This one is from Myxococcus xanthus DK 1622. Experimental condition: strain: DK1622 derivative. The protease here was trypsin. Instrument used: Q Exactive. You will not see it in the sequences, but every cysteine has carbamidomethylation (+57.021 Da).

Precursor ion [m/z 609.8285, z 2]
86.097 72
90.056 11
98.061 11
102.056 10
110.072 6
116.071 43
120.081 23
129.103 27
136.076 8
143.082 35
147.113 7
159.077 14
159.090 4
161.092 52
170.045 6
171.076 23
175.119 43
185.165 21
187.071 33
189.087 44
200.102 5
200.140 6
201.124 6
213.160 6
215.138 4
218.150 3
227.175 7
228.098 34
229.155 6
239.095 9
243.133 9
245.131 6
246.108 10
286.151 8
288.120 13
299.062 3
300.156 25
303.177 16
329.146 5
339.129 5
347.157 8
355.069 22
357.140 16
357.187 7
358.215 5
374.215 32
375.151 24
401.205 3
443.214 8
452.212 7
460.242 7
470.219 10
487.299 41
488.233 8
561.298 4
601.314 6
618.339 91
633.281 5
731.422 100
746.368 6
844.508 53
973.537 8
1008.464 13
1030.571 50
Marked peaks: 175.119 is y1 +R; 303.177 is y2 +Q; 374.215 is y3 +A; 487.299 is y4 +L; 618.339 is y5 +M; 731.422 is y6 +L; 844.508 is y7 +L; 1030.571 is y9 +GE; 189.087 is b2 +ST; 246.108 is b3 +G; 375.151 is b4 +E; 488.233 is b5 +L; 601.314 is b6 +L; 286.151 is y2-17; 357.187 is y3-17; 171.076 is b2-18; 228.098 is b3-18; 357.140 is b4-18; 470.219 is b5-18; 161.092 is a2; 347.157 is a4; 460.242 is a5; 159.077 is int. TG; 187.071 is int. GE; 200.102 is int. AQ; 215.138 is int. EL-28; 227.175 is int. LL; 243.133 is int. EL; 245.131 is int. LM; 288.120 is int. TGE; 300.156 is int. GEL; 358.215 is int. LLM; 401.205 is int. TGEL; 86.097 is imm L/I; 102.056 is imm E
Best hit: STGELLMLAQR (almost certain)
Formula: C51H91N15O17S
Mass error: -1.1 ppm
Matched intensity: 73%
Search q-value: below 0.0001
Neutral mass: 1217.642 Da